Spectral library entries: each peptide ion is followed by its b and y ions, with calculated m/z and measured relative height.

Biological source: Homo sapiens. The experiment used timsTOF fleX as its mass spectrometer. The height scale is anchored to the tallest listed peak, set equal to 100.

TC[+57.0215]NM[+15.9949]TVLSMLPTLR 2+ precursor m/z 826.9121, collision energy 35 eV
376.129 16 b3
486.303 95 y4
523.164 94 b4
599.388 77 y5
730.428 37 y6
817.460 100 y7
1167.521 16 b10
1478.705 15 b13

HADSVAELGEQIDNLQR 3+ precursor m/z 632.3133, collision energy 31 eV
303.178 12 y2
324.130 29 b3
355.659 19 b7(2+)
379.711 20 y6(2+)
411.162 12 b4
412.201 23 b8(2+)
416.262 15 y3
440.712 19 b9(2+)
443.741 20 y7(2+)
505.233 34 b10(2+)
510.231 40 b5
530.305 15 y4
581.268 29 b6
593.315 10 y10(2+)
625.804 18 b12(2+)
645.331 44 y5
657.836 7 y11(2+)
683.318 11 b13(2+)
710.310 100 b7
758.416 59 y6
823.394 36 b8
880.416 25 b9
886.474 28 y7
1009.458 11 b10
1015.517 10 y8
1072.538 31 y9
1137.517 10 b11
1185.622 8 y10

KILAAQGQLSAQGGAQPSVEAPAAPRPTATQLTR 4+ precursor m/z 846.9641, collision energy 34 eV
497.345 32 b5
625.403 89 b6
633.862 37 b13(2+)
662.373 77 b14(2+)
682.425 25 b7
690.391 100 y13(2+)
697.891 82 b15(2+)
725.910 97 y14(2+)
761.920 71 b16(2+)
790.431 43 y15(2+)
790.442 83 y7
810.447 70 b17(2+)
810.483 45 b8
883.481 65 y17(2+)
923.567 19 b9
932.008 70 y18(2+)
996.037 55 y19(2+)
1003.537 61 b21(2+)
1010.599 22 b10
1060.066 53 y21(2+)
1081.636 35 b11
1088.577 66 y22(2+)
1152.606 60 y23(2+)
1209.695 35 b12
1288.183 54 y26(2+)
1323.738 59 b14
1394.775 27 b15

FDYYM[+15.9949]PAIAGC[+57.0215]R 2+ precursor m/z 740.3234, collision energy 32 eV
426.166 100 b3
576.292 40 y5
736.265 85 b5
744.382 100 y7
891.418 69 y8
1054.481 34 y9

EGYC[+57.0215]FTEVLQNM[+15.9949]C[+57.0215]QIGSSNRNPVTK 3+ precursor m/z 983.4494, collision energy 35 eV
501.770 78 y9(2+)
530.281 69 y10(2+)
657.234 52 b5
730.867 42 y13(2+)
758.281 15 b6
861.406 45 y15(2+)
925.436 49 y16(2+)
981.978 100 y17(2+)
986.392 29 b8
1031.512 50 y18(2+)
1146.557 38 y20(2+)
1220.091 46 y21(2+)
1227.535 28 b10

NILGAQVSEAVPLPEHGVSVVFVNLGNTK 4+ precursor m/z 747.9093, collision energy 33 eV
341.218 28 b3
419.225 48 y4
446.748 72 y8(2+)
469.277 45 b5
532.309 37 y5
597.336 45 b6
646.352 39 y6
696.404 26 b7
745.420 41 y7
783.436 33 b8
848.954 42 y16(2+)
892.489 30 y8
905.497 7 y17(2+)
906.486 20 b18(2+)
912.479 45 b9
954.023 100 y18(2+)
983.516 40 b10
1003.557 65 y19(2+)
1039.076 52 y20(2+)
1082.584 35 b11
1147.113 38 y22(2+)
1177.658 7 y11
1196.647 50 y23(2+)